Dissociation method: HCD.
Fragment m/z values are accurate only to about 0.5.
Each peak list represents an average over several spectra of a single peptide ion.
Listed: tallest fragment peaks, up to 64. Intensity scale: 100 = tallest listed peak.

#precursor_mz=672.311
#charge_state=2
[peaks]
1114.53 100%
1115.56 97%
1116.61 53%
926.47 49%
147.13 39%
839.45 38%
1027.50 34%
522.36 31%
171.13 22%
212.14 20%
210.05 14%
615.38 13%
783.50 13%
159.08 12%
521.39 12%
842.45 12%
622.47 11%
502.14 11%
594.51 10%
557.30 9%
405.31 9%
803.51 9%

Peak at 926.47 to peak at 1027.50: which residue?
Measured gap 101.03 versus residue mass 101.05: a match to threonine (T).

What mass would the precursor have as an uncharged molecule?
1342.607 Da, which is the difference m/z − 1.00728 multiplied by 2.

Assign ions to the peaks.
147.13 (y1) | 522.36 (y4) | 839.45 (y7) | 926.47 (y8) | 1027.50 (y9) | 1114.53 (y10) | 212.14 (b2-H2O)

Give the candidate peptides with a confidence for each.
TQSTSGMEDLFK, 99%

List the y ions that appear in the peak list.
y1, y4, y7, y8, y9 and y10.